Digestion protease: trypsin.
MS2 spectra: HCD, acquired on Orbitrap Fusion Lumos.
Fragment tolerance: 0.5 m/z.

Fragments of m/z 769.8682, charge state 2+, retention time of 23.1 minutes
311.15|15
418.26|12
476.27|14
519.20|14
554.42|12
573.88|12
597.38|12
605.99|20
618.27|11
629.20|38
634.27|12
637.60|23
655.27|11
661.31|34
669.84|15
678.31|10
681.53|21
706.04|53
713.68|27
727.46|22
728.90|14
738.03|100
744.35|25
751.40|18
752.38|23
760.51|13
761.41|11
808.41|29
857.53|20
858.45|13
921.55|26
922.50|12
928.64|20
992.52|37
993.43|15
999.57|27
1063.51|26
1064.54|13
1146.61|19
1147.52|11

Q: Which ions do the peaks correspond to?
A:
418.26,y3 +KDR
661.31,y5 +NE
808.41,y6 +M[+15.9949]
921.55,y7 +I
992.52,y8 +A
1063.51,y9 +A
605.99,y10^2 +M[+15.9949]
669.84,y11^2 +Q
476.27,b4
618.27,b6 +AA
311.15,b3-H2O
922.50,y7+i
993.43,y8+i
1064.54,y9+i

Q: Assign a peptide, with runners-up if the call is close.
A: LSQM[+15.9949]AAIM[+15.9949]NEKDR, 99%

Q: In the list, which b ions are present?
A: b4 and b6.

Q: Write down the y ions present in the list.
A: y3, y5, y6, y7, y8, y9, y10 and y11.

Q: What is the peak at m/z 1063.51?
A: That peak, m/z 1063.51, is y9: the last 9 residues (AAIMNEKDR), charge 1+.